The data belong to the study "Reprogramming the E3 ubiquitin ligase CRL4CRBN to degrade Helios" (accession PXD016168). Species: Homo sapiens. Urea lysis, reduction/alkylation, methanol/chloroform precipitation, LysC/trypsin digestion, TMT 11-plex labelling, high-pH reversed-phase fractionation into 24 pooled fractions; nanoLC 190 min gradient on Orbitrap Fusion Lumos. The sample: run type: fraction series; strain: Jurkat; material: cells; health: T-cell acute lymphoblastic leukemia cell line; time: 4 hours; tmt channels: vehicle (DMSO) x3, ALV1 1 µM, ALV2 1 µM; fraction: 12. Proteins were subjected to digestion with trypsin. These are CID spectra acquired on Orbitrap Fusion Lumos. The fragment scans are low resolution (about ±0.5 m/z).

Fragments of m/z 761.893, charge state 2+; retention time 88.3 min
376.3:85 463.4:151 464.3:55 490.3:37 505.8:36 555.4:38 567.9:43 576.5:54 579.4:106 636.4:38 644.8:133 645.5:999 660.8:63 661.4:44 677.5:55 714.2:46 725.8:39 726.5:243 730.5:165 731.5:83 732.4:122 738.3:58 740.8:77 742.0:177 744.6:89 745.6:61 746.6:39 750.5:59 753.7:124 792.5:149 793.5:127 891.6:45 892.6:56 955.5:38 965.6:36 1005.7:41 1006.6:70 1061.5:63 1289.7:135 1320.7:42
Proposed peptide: SM[Oxidation]PWNVDTLSK[TMT6plex]
Confidence: 0.99
Mods: oxidation on M2 and a TMT 6/10/11-plex tag on K11
Chemical formula: C64[13C]4H108N15[15N]O21S
Matched intensity: 24%
Protein: Hsp90 co-chaperone Cdc37 (CDC37, Q16543)
Residues: 111-121
Organism: Homo sapiens
Neutral mass: 1521.771 Da
Residues whose order the peaks leave open: S1-M2, P3-W4
Annotation: 376.3 [y1]; 463.4 [y2]; 576.5 [y3]; 677.5 [y4]; 792.5 [y5]; 891.6 [y6]; 1005.7 [y7]; 644.8 [y9²⁺]; 714.2 [b6-NH3]; 490.3 [a4]; 753.7 [p-NH3²⁺]; 464.3 [y2 isotope]